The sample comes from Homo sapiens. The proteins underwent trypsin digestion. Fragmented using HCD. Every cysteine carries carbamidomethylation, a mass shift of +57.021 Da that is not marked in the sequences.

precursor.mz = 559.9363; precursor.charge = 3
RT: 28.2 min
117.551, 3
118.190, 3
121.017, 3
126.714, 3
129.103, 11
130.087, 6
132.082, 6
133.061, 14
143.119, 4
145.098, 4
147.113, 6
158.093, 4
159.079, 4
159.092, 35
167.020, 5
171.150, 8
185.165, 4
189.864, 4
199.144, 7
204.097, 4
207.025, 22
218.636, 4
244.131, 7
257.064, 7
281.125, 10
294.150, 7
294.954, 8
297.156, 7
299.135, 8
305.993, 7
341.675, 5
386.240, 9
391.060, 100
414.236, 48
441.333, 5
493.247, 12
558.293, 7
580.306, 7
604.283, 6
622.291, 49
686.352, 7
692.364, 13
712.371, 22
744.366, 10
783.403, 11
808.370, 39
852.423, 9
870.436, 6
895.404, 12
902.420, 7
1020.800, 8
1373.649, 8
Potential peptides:
  DKAVPSNASWEQAM[+15.9949]K	0.99
PTMs: oxidation on M14
Mass error: +2.5 ppm
Share of listed intensity explained: 55%
Cleavages seen: 9 of 14
Protein match: Pre-mRNA-processing factor 40 homolog B (PRPF40B, Q6NWY9)
Protein positions: 289-303
Species: Homo sapiens
Measured neutral mass: 1676.787 Da
Stretches of unproven order: D1-K2, A3-V4, P5-N7, Q12-A13
Ions assigned:
147.113  y1
294.150  y2
493.247  y4
622.291  y5
808.370  y6
895.404  y7
244.131  b2
414.236  b4
712.371  b7
783.403  b8
870.436  b9
129.103  y1-H2O
130.087  y1-NH3
558.293  y5-CH4SO
604.283  y5-H2O
744.366  y6-CH4SO
297.156  b3-H2O
580.306  b6-H2O
852.423  b9-H2O
386.240  a4
159.079  int(AS)
281.125  int(PSN-H2O)
299.135  int(PSN)
159.092  W immonium